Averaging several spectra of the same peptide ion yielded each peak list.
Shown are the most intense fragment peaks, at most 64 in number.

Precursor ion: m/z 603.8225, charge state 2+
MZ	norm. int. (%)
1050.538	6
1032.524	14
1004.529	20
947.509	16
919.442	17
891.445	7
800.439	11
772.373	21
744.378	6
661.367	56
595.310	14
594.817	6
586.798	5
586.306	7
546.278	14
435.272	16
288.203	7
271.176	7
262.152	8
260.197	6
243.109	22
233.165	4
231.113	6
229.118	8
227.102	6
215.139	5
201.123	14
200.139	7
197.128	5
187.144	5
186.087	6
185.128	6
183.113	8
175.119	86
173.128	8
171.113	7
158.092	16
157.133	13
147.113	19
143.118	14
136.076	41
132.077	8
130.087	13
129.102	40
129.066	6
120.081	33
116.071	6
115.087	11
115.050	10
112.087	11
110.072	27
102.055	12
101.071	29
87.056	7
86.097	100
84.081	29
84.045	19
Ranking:
1. GGQFRPEFLR | almost certain, 99%
Molecular formula: C55H83N17O14
Monoisotopic mass: 1205.6305 Da
Bonds covered: 6 of 9
Protein match: Disulfide-bond oxidoreductase YfcG (yfcG, P77526)
Location: 36-45
Species: Escherichia coli
Residues the ladder does not order: F4-R5, P6-E7
Annotation: 86.097 (immonium L/I), 175.119 (y1), 661.367 (y5), 120.081 (immonium F), 101.071 (immonium Q), 243.109 (b3), 772.373 (b7), 1004.529 (a9), 84.045 (immonium E-H2O), 919.442 (b8), 435.272 (y3), 158.092 (y1-NH3), 947.509 (y7-NH3), 595.310 (precursor-NH3^2), 1032.524 (b9), 546.278 (b5), 102.055 (immonium E), 800.439 (y6-NH3), 112.087 (immonium R-NH3), 115.050 (b2), 271.176 (y2-NH3), 87.056 (a2), 288.203 (y2), 891.445 (a8), 227.102 (int. PE), 186.087 (int. GQ), 594.817 (precursor-H2O^2), 744.378 (a7)

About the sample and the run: Sample organism: Escherichia coli. Ions fragmented via HCD.